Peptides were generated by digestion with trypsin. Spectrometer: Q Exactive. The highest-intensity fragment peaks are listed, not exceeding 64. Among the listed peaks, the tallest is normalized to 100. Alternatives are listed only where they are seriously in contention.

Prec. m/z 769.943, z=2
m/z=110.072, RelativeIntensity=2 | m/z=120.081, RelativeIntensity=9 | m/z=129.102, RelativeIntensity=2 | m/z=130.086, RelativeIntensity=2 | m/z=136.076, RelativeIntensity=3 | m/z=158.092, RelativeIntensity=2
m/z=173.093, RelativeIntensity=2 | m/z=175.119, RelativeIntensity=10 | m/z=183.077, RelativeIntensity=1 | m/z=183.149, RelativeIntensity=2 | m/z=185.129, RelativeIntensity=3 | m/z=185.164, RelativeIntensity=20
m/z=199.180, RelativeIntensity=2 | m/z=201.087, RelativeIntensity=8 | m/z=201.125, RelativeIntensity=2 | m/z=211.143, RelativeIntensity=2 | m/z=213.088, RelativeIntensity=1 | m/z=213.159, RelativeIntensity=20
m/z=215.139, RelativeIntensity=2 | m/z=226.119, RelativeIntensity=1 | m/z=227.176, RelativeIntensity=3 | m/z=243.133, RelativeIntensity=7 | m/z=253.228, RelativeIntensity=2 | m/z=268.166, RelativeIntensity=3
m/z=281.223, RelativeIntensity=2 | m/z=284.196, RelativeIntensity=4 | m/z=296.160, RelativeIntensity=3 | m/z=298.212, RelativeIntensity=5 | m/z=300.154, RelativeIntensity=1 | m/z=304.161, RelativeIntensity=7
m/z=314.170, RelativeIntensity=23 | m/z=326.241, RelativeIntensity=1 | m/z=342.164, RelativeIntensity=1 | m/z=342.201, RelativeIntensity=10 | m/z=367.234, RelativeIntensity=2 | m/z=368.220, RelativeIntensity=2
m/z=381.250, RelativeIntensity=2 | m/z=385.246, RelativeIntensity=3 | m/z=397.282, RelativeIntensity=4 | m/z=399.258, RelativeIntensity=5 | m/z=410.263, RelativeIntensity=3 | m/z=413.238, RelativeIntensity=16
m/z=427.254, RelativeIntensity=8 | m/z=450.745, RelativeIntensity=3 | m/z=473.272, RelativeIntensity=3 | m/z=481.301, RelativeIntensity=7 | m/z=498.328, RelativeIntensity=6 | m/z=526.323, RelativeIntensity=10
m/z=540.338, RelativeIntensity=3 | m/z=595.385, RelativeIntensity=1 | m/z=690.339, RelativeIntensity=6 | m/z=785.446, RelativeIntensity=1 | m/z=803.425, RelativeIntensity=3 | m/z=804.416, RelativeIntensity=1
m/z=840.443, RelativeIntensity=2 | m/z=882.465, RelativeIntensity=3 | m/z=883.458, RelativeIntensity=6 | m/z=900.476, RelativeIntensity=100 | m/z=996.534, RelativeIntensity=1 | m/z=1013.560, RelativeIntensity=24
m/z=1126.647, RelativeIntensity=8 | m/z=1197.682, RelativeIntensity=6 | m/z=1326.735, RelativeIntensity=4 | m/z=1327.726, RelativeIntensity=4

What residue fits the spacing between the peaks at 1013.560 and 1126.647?
Gap of 113.087 observed, consistent with residue mass 113.084 for leucine or isoleucine (L/I).

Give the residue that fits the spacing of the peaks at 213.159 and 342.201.
For a gap of 129.042, the match is glutamate (E), with residue mass 129.043.

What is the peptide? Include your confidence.
VLEALLPLGSLEER
Match probability: 99%

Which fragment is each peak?
ion	m/z
y8	900.476
y9	1013.560
internal LEA	314.170
a2	185.164
b2	213.159
b4	413.238
b5	526.323
b3	342.201
y1	175.119
y10	1126.647
internal LEAL	427.254
internal EA	201.087
y2	304.161
internal LE	243.133
a5	498.328
y11	1197.682
y8-17	883.458
y6	690.339
internal ALL	298.212
y12	1326.735
internal AL	185.129
y8-18	882.465
y7	803.425
internal LL	227.176
internal PLG	268.166
a4	385.246
y8(2+)	450.745
internal LEA-18	296.160
internal LP-28	183.149
internal LP	211.143
y1-17	158.092
internal LL-28	199.180
internal LE-28	215.139
internal EA-28	173.093
internal LPLG	381.250
internal SL	201.125
y9-17	996.534
internal EA-18	183.077

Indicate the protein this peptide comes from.
Fatty acid synthase (A0A8C0RN63), residues 2597 to 2610; it is shared, with other genes numbering 3.

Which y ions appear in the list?
y1, y2, y6, y7, y8, y9, y10, y11 and y12.

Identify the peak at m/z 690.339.
m/z 690.339: y6, the last 6 residues (GSLEER), charge 1+.